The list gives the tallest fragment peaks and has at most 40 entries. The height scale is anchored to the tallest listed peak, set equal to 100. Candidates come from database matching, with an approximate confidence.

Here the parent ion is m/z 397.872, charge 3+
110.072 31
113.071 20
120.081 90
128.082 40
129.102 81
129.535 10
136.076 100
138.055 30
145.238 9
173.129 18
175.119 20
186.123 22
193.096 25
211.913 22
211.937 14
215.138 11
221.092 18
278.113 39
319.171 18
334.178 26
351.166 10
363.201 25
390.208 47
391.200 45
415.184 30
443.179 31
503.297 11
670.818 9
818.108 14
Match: [Gln->pyro-Glu]-QGHHVFIASGR
Probability: 0.99
Modifications: cyclisation to pyroglutamate on the N-terminus; Elemental formula: C53H78N18O14; Calculated mass: 1190.5945 Da; Intensity explained: 32%; Bonds covered: 5 of 10; Protein: Putative phosphatase YkrA (ykrA, Q45494); Location: 35-45; Species: Bacillus subtilis; Observed mass: 1190.594 Da
Annotation:
175.119: y1
319.171: y3
390.208: y4
503.297: y5
443.179: b4
415.184: a4
110.072: immonium H
120.081: immonium F

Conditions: Sampled organism(s): Bacillus subtilis subsp. subtilis str. 168. Experimental condition: strain: 168. Enzymatic digestion was performed using trypsin. The measurements were made on Q Exactive.